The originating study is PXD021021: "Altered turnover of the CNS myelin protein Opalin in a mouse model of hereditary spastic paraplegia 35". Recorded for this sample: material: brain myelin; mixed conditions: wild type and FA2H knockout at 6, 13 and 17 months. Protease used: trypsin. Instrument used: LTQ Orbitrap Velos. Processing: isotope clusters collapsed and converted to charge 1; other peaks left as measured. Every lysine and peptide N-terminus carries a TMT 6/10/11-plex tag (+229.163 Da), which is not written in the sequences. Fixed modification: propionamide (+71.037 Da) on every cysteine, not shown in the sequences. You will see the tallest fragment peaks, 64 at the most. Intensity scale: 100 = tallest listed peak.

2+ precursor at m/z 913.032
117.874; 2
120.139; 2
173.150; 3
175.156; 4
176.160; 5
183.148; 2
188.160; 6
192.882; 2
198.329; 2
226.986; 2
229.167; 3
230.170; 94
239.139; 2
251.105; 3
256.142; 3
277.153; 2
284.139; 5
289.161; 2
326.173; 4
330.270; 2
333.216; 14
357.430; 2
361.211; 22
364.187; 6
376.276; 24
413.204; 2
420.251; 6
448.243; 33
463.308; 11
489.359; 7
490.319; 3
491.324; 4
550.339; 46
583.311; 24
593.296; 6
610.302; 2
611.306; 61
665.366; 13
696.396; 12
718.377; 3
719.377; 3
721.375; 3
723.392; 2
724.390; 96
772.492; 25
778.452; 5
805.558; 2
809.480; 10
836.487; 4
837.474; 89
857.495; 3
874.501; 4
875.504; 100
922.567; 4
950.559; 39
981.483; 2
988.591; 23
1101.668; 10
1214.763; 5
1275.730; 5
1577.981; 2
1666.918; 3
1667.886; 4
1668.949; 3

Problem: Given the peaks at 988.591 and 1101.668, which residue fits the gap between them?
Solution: The match is leucine or isoleucine (L/I): gap 113.077, residue mass 113.084.

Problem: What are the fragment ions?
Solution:
376.276,y1 +K
463.308,y2 +S
550.339,y3 +S
665.366,y4 +D
778.452,y5 +L
875.504,y6 +P
988.591,y7 +L
1101.668,y8 +L
1214.763,y9 +L
361.211,b1 +M
448.243,b2 +S
611.306,b3 +Y
724.390,b4 +L
837.474,b5 +L
950.559,b6 +L
1275.730,b9 +PLD
857.495,y6-H2O
593.296,b3-H2O
333.216,a1
420.251,a2
583.311,a3
696.396,a4
809.480,a5
922.567,a6
251.105,int(SY)
277.153,int(YL)
326.173,int(PLD)
364.187,int(SYL)
413.204,int(PLDS)
230.170,tag ion

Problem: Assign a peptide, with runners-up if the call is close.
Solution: MSYLLLPLDSSK
Posterior probability: 99%
Other candidates: none

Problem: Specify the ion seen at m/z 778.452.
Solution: m/z 778.452 is assigned as y5, that is, the last 5 residues (LDSSK), charge 1+.

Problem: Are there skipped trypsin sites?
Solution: None.

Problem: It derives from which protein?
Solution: Myotubularin-related protein 5 (Sbf1, Q6ZPE2), residues 764 to 775.

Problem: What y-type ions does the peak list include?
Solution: y1, y2, y3, y4, y5, y6, y7, y8 and y9.